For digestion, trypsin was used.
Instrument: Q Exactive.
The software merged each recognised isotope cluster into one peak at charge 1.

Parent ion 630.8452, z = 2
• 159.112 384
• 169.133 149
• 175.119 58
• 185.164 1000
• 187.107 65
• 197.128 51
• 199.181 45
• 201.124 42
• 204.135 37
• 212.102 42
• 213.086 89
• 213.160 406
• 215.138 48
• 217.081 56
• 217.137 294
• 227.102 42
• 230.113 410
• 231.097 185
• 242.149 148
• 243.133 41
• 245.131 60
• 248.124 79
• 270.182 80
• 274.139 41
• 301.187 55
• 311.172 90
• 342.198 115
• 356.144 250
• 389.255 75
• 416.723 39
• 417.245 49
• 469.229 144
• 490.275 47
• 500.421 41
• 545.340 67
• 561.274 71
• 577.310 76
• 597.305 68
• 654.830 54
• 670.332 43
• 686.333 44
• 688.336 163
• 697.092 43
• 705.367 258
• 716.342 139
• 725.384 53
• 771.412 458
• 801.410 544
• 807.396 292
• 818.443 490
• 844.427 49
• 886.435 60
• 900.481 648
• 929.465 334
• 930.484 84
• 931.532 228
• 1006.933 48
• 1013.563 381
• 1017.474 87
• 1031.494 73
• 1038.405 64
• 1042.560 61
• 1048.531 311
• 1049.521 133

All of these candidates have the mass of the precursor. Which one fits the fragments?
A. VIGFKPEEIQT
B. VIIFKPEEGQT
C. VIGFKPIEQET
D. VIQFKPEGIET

Chosen: A (VIGFKPEEIQT).

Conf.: 0.99
Fragment ions: a2 (185.164) | b2 (213.160) | y2-H2O (230.113) | y2-NH3 (231.097) | y2 (248.124) | b3 (270.182) | int(PEE) (356.144) | a4 (389.255) | b4 (417.245) | int(PEEI) (469.229) | b5 (545.340) | y6 (716.342) | y7 (844.427) | b8 (900.481) | b9 (1013.563) | y9-NH3 (1031.494) | y9 (1048.531)